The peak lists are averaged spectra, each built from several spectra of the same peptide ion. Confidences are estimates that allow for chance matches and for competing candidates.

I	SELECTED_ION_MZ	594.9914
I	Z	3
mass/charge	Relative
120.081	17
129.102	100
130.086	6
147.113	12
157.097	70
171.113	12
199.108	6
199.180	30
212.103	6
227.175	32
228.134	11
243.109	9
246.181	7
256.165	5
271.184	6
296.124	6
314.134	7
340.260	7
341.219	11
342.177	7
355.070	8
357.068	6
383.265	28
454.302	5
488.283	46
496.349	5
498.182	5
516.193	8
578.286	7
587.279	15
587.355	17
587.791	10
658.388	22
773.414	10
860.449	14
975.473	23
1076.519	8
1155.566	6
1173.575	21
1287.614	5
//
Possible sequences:
* (+43.01)-ILLINPTDSDAVGNAVK	0.99
PTMs: carbamylation on the N-terminus
Calculated mass: 1781.9523 Da
Share of listed intensity explained: 88%
Bond coverage: 13 of 16
Organism: Escherichia coli
Fragment ions: a1 (129.102); y1-NH3 (130.086); y1 (147.113); b1 (157.097); internal AV (171.113); internal PT (199.108); internal LL-CO (199.180); internal NP (212.103); internal LL (227.175); internal IN (228.134); internal GNA (243.109); y2 (246.181); internal PTD-H2O (296.124); internal PTD (314.134); internal LLI (340.260); internal LIN (341.219); internal AVGN (342.177); b3 (383.265); internal LLIN (454.302); y5 (488.283); b4 (496.349); internal PTDSD (516.193); y12-H2O^2+ (578.286); y6 (587.355); y7 (658.388); y8 (773.414); y9 (860.449); y10 (975.473); y11 (1076.519); y12-H2O (1155.566); y12 (1173.575); y13 (1287.614)

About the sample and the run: Organism of origin: Escherichia coli. Fragmentation type: HCD.